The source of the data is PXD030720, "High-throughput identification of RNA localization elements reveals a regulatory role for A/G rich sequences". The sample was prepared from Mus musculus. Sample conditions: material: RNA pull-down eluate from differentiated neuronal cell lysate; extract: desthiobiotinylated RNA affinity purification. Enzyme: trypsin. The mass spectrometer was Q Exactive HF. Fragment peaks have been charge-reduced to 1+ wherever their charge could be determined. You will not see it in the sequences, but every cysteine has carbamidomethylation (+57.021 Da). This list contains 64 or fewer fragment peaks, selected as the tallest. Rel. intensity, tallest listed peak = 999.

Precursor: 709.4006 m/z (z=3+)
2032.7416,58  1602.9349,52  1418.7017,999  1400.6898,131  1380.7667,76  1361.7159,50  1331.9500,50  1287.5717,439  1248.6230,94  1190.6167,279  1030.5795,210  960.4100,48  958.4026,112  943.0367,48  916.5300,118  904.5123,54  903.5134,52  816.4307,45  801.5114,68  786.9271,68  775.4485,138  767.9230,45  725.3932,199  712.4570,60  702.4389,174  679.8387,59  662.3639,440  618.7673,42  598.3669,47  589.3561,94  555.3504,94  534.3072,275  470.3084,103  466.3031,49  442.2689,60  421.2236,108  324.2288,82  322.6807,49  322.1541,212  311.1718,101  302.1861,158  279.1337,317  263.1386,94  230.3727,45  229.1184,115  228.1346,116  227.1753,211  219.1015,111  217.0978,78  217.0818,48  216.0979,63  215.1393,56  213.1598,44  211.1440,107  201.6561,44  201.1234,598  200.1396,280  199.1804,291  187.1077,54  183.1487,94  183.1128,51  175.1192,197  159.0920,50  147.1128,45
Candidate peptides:
* LLGASLPLLSEEQLQLVM(ox)R (confident, 99%)
Calculated mass: 2125.1817 Da; Error: -0.8 ppm; Protein's organism: Mus musculus; Neutral mass: 2125.180 Da
Peak identities: y5 662.3639, a2 199.1804, y4 534.3072, y2 322.1541, b2 227.1753, y1 175.1192, y6 775.4485, y3 421.2236, y4-CH4SO 470.3084, b6 555.3504, y10 1248.6230, int(LPL) 324.2288, int(GAS) 216.0979, b5 442.2689, y7 iso1 904.5123, y7 903.5134, y11 1361.7159, y5-CH4SO 598.3669